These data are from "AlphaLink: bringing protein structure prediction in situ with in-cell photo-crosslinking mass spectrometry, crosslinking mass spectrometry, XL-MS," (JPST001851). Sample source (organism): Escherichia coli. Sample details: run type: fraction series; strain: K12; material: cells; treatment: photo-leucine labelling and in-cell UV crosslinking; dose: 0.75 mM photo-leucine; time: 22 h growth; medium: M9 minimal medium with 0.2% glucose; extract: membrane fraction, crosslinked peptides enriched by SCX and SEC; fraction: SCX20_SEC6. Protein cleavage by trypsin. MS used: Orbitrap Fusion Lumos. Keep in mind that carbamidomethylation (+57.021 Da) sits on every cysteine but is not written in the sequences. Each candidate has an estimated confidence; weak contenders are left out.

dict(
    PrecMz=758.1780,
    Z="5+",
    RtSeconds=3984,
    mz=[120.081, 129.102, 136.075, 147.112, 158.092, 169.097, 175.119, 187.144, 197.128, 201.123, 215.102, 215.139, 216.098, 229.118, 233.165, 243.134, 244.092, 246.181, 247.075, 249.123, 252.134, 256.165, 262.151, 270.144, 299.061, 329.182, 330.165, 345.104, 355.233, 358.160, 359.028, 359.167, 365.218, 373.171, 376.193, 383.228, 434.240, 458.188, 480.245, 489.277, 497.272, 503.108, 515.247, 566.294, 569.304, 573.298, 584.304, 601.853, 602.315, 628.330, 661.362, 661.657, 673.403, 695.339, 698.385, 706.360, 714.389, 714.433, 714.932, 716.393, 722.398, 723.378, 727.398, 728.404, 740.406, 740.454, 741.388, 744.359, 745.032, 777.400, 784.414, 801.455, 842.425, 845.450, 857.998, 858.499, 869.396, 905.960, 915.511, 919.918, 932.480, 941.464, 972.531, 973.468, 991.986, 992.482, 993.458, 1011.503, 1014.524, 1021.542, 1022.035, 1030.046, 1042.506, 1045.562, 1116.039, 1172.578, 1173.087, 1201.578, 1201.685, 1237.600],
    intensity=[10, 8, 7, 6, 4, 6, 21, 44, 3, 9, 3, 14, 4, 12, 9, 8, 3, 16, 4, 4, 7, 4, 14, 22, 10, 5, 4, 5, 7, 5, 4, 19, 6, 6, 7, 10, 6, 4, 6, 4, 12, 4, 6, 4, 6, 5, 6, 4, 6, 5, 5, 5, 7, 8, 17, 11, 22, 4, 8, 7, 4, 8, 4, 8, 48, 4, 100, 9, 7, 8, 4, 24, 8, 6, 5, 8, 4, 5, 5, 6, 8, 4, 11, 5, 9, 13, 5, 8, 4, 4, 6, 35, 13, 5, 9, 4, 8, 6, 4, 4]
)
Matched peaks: 147.112 y(1); 246.181 y(2); 569.304 y(5); 706.360 y(6); 777.400 y(7); 1011.503 y(9); 784.414 y(14)^2; 905.960 y(16)^2; 991.986 y(18)^2; 661.657 y(18)^3; 1042.506 y(19)^2; 695.339 y(19)^3; 1116.039 y(20)^2; 744.359 y(20)^3; 1172.578 y(21)^2; 256.165 b(3); 515.247 b(6); 628.330 b(7); 727.398 b(8); 842.425 b(9); 973.468 b(10); 1201.578 b(12); 129.102 y(1)-H2O; 120.081 imm(F); 136.075 imm(Y); 992.482 y(18)^2+i; 1173.087 y(21)^2+i
Sequence: AAIDSGLVDMIDLELFTGDDQVKETVAYAHAHDVK (secure, 99%)
Modified residues: none
Elemental formula: C166H260N42O57S
Monoisotopic mass: 3785.8458 Da
Mass error: +2.1 ppm
Bonds covered: 19 of 34
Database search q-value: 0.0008
Taxon: Escherichia coli
Precursor neutral mass: 3785.854 Da
Stretches of unproven order: A1-I3, D4-G6, I11-D12, L13-E14, G18-D19, D20-Q21, V22-V26, A27-Y28, A31-D33